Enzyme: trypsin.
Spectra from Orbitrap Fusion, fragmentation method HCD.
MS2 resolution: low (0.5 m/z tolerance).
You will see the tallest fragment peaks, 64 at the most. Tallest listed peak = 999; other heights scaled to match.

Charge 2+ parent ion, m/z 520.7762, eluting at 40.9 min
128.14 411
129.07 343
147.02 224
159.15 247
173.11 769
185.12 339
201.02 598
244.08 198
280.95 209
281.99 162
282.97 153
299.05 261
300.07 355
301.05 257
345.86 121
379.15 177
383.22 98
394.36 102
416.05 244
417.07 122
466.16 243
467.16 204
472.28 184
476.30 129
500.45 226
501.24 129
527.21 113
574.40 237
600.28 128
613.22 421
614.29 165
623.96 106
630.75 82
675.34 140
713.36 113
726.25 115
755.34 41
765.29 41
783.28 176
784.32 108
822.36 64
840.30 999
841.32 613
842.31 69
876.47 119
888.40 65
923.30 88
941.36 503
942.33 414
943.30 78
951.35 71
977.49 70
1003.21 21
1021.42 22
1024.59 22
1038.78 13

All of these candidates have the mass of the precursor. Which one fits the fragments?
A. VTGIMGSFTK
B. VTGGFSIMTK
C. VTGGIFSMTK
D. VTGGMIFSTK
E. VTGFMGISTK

VTGGIFSMTK, choice C.

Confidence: firm
Fragment assignments: 147.02: y1, 173.11: a2, 201.02: b2, 379.15: y3, 383.22: y7-H2O++, 466.16: y4, 613.22: y5, 614.29: y5 M+1, 726.25: y6, 783.28: y7, 784.32: y7 M+1, 822.36: y8-H2O, 840.30: y8, 841.32: y8 M+1, 941.36: y9